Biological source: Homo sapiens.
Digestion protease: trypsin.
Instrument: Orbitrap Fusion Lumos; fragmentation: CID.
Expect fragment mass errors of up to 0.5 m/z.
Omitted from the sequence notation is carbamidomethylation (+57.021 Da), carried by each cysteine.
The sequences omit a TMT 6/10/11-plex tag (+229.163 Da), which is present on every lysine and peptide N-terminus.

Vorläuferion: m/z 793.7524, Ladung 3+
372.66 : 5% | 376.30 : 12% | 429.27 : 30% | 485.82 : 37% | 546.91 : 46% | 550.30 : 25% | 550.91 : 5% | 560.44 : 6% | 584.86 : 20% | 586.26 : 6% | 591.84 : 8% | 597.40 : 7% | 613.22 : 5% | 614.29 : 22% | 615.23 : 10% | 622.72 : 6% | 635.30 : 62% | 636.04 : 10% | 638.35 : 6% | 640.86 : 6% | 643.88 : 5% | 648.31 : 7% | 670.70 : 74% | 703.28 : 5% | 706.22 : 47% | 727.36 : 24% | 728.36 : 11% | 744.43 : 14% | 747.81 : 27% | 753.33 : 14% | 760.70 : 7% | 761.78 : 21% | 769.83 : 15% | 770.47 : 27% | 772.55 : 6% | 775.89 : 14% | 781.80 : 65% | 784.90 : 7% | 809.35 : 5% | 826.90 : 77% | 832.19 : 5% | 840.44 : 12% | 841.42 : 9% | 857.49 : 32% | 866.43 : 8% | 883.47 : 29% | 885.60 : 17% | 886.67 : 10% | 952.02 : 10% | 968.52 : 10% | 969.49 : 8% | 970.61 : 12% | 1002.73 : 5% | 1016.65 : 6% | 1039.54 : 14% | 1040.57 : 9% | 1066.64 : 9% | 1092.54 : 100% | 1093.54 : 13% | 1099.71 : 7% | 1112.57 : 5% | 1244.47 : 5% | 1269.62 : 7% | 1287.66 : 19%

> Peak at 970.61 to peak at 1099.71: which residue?
gap=129.10; residue=glutamate (E); residue mass=129.04

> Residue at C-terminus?
The residue is lysine (K).

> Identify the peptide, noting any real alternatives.
SEVQAIIESTPELDM[Oxidation]DK (near certain, 99%)

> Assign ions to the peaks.
1092.54 y7+, 635.30 b10-H2O++, 546.91 y7++, 485.82 b7++, 857.49 b6+, 550.30 b8++, 727.36 b5-NH3+, 761.78 y11++, 584.86 b9-H2O++, 1287.66 b10+, 744.43 b5+, 753.33 y4+, 1093.54 y7+ 13C, 840.44 b6-NH3+, 376.30 y1+, 970.61 b7+, 728.36 b5-NH3+ 13C, 866.43 y5+, 1269.62 b10-H2O+, 1099.71 b8+, 597.40 y8++, 638.35 y3+, 640.86 y9++, 1002.73 b16++

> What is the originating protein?
C-Jun-amino-terminal kinase-interacting protein 4 (SPAG9, O60271), residues 339 to 355.